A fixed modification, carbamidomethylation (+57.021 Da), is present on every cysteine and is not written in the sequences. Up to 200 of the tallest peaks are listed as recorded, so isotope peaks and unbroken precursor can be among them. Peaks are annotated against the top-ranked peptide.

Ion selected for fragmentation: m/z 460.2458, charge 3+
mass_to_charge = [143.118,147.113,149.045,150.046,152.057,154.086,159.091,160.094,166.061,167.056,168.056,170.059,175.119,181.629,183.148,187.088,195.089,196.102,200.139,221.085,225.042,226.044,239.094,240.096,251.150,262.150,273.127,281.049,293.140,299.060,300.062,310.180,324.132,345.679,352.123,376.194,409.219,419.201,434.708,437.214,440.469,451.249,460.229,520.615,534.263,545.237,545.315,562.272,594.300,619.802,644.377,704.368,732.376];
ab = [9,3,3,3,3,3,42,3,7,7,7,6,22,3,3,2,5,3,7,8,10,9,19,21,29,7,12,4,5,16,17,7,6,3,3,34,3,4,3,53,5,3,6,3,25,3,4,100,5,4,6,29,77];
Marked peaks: imm(W) 159.091, imm(W) iso1 160.094, y1 175.119, int. HG 195.089, b2 251.150, y2 262.150, y4-NH3²⁺ 273.127, int. HGE 324.132, y3 376.194, a4 409.219, b4-H2O 419.201, b4 437.214, b5 534.263, y4 562.272, b11-NH3²⁺ 594.300, b7 704.368, y6 732.376
Top candidate: LHGEPIGLWNSR
Estimated confidence: confident, 99%
Other possibilities: none
Mods: none | Formula: C62H95N19O17 | Theoretical neutral mass: 1377.7153 Da | Mass error: +0.2 ppm

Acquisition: Source organism: Caenorhabditis elegans. Sample details: material: whole worm lysate, RNA bait pulldown; time: gravid adult; medium: NGM plates with E. coli HB101. The proteins had been digested by trypsin. Instrument of acquisition: Q Exactive. Note that fragments of known charge are reported as if singly charged.